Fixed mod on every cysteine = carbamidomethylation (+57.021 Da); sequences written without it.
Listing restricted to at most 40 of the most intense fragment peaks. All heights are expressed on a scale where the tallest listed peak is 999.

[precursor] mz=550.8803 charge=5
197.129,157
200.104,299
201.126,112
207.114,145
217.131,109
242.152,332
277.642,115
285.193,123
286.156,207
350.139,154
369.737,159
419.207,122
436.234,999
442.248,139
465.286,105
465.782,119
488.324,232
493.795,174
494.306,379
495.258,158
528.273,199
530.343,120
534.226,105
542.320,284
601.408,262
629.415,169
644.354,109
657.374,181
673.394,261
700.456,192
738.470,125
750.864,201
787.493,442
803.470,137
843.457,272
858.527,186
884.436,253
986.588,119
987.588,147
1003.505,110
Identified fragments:
488.324 → y4
601.408 → y5 +L
738.470 → y6 +H
369.737 → y6^2
436.234 → b3 +(ac)-KHQ
419.207 → b3-NH3
Putative peptide: (ac)-KHQYPVEEHTVATDDGYHLTVLR
ID confidence: very weak, 25%
Runners-up: K(ac)HQYPVEEHTVATDDGYHLTVLR (very weak, 5%)
Positional isomers that this scan does not fully resolve.
Measured neutral mass: 2749.365 Da

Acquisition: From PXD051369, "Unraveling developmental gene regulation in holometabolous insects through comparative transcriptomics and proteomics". The sample was prepared from Bombyx mori. Sample details: material: whole animal; time: egg, freshly laid (white); stage: egg. Digested with trypsin. These are HCD spectra acquired on Orbitrap Exploris 480.